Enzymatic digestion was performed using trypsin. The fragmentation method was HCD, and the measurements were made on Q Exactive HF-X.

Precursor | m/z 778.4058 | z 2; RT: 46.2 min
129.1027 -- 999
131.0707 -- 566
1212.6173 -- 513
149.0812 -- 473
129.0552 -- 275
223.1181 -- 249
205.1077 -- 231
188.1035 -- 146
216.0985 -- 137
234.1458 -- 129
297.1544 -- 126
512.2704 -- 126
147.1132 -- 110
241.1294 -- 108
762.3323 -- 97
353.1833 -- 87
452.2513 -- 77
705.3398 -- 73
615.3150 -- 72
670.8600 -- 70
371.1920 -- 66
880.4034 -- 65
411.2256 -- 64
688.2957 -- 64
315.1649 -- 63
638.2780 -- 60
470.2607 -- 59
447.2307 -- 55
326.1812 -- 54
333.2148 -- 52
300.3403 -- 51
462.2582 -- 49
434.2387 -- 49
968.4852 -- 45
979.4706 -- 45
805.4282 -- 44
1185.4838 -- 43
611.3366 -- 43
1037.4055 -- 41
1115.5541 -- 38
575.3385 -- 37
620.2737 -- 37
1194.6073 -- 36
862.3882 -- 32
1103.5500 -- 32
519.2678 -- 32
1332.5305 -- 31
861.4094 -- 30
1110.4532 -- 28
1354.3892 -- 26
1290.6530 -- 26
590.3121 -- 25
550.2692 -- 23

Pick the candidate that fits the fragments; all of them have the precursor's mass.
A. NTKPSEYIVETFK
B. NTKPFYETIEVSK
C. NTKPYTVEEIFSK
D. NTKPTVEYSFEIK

Candidate B: NTKPFYETIEVSK. b and y ion matches: 6 for A, 12 for B, 8 for C and 6 for D.

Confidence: 0.99
Fragment annotation:
* 147.1132 = y1 +K
* 234.1458 = y2 +S
* 333.2148 = y3 +V
* 462.2582 = y4 +E
* 575.3385 = y5 +I
* 805.4282 = y7 +ET
* 968.4852 = y8 +Y
* 1115.5541 = y9 +F
* 1212.6173 = y10 +P
* 670.8600 = y11^2 +K
* 216.0985 = b2 +NT
* 705.3398 = b12^2
* 129.1027 = y1-18
* 1194.6073 = y10-18
* 326.1812 = b3-18
* 188.1035 = a2